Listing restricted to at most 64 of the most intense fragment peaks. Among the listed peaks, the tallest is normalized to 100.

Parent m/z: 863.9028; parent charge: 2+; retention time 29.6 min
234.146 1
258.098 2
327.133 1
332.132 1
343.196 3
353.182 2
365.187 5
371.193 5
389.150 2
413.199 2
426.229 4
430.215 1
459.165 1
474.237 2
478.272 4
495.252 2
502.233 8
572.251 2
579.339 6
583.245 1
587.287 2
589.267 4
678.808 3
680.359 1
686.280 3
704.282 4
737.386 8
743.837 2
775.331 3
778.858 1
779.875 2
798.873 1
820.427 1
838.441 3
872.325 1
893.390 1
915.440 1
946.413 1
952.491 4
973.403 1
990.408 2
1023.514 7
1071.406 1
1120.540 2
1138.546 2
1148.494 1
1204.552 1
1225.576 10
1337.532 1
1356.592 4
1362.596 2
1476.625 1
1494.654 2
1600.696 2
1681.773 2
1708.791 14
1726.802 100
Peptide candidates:
1. LGAEMSDANTGTTLMSK: 99%
Modified residues: none; Error: -0.2 ppm; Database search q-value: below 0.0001; Residues whose order the peaks leave open: L1-G2, A3-E4, S16-K17
Labelled peaks: 234.146 (y2) | 365.187 (y3) | 478.272 (y4) | 680.359 (y6) | 737.386 (y7) | 838.441 (y8) | 952.491 (y9) | 1023.514 (y10) | 1138.546 (y11) | 1225.576 (y12) | 678.808 (y13(2+)) | 778.858 (y15(2+)) | 371.193 (b4) | 502.233 (b5) | 589.267 (b6) | 704.282 (b7) | 775.331 (b8) | 990.408 (b10) | 1148.494 (b12) | 820.427 (y8-H2O) | 1120.540 (y11-H2O) | 353.182 (b4-H2O) | 686.280 (b7-H2O) | 973.403 (b10-NH3) | 1476.625 (b15-NH3) | 343.196 (a4) | 474.237 (a5) | 1726.802 (precursor) | 389.150 (GAEM internal)

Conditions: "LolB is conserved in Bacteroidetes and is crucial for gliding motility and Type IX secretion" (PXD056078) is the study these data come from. Biological source: Flavobacterium johnsoniae. Proteins were subjected to digestion with trypsin. The experiment used timsTOF Pro as its mass spectrometer.